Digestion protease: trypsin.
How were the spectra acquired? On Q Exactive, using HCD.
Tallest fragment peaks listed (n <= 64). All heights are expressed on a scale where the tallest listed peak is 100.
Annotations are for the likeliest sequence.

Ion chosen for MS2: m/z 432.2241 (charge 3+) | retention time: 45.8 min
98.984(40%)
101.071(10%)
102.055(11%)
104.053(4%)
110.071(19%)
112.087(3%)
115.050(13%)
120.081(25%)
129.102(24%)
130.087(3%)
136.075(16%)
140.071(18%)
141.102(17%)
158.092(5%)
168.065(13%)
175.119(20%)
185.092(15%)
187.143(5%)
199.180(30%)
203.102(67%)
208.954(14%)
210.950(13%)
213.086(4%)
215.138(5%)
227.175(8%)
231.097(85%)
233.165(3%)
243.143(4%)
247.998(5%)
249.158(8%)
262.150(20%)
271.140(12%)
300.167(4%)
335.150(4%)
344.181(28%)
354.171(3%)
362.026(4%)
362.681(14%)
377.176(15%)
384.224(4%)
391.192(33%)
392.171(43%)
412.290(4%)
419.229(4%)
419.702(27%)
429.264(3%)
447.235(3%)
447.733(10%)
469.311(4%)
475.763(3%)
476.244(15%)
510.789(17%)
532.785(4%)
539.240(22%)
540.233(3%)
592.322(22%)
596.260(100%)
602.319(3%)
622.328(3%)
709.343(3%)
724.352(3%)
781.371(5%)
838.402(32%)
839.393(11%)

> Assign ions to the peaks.
175.119 -> y1 +R; 335.150 -> y2 +C[Carbamidomethyl]; 392.171 -> y3 +G; 539.240 -> y4 +F; 596.260 -> y5 +G; 838.402 -> y6 +K[GG]; 419.702 -> y6^2+; 476.244 -> y7^2+ +I; 532.785 -> y8^2+ +L; 231.097 -> b2 +TE; 344.181 -> b3 +L; 158.092 -> y1-17; 213.086 -> b2-18; 203.102 -> a2; 199.180 -> internal LI-28; 227.175 -> internal LI; 300.167 -> internal K[GG]G; 447.235 -> internal K[GG]GF; 469.311 -> internal LIK[GG]; 102.055 -> immonium E; 112.087 -> immonium R-17; 120.081 -> immonium F

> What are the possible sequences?
#1 TELIK[GG]GFGC[Carbamidomethyl]R | 0.99

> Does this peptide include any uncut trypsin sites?
Zero.